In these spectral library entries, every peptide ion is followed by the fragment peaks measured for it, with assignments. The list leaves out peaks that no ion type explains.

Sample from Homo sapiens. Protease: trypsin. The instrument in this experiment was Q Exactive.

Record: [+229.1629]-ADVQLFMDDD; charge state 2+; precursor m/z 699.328
120.0803|62.1 [F immonium] 134.0440|7.3 [y1] 219.0783|2.7 [internal MD-CO] 230.1691|18.6 [intact tag]
231.0601|12.6 [y2-H2O] 247.0735|4.8 [internal MD] 249.0707|6.9 [y2] 273.2118|3.2 [a1]
301.2057|4.4 [b1] 362.1003|3.0 [internal MDD] 364.0985|2.3 [y3] 394.1413|3.7 [internal FMD]
416.2322|53.1 [b2] 487.3068|5.6 [a3] 515.3005|35.1 [b3] 615.3641|20.5 [a4]
643.3582|100.0 [b4] 728.4474|11.1 [a5] 756.4422|30.4 [b5] 875.5170|2.9 [a6]
903.5074|3.1 [b6]
Chance of being right: 99%